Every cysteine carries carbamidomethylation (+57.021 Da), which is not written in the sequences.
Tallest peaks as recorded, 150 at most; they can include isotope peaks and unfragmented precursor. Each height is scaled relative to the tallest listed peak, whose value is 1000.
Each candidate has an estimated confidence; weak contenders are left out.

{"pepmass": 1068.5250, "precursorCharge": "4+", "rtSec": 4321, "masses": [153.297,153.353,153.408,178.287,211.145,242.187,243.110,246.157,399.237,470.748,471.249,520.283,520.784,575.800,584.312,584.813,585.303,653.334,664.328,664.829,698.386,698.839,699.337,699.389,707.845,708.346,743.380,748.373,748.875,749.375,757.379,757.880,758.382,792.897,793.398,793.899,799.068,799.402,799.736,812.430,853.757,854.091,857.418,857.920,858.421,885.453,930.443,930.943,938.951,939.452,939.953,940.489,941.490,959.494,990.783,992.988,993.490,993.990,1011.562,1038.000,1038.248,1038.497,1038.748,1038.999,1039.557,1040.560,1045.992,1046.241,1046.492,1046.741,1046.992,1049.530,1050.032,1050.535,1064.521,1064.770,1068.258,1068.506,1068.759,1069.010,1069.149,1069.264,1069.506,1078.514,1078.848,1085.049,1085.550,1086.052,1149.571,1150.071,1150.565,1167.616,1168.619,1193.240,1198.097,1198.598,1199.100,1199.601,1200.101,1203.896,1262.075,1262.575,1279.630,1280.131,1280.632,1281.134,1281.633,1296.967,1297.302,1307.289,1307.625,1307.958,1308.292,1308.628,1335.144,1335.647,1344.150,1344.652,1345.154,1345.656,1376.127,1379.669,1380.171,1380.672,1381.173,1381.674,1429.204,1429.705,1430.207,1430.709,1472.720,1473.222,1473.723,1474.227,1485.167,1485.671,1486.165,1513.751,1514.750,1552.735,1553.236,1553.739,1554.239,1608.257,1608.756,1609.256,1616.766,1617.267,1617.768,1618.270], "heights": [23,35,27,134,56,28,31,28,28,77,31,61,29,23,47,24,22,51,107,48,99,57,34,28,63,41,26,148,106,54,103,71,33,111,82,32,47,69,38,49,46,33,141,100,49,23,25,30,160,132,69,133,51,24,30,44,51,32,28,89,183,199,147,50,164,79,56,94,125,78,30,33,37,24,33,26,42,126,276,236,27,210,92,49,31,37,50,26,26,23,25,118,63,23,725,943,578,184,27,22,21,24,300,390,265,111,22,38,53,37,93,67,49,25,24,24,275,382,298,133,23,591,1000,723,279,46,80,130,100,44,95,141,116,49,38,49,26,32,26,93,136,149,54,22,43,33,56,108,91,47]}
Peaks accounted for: nothing assigned
Proposed peptides: unassigned
Observed mass: 4270.071 Da

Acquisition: The specimen is from Escherichia coli. Sample details: fraction: peptide SEC fraction 5. Proteolysis was carried out with trypsin. Instrument: Orbitrap Fusion Lumos; fragmentation: HCD.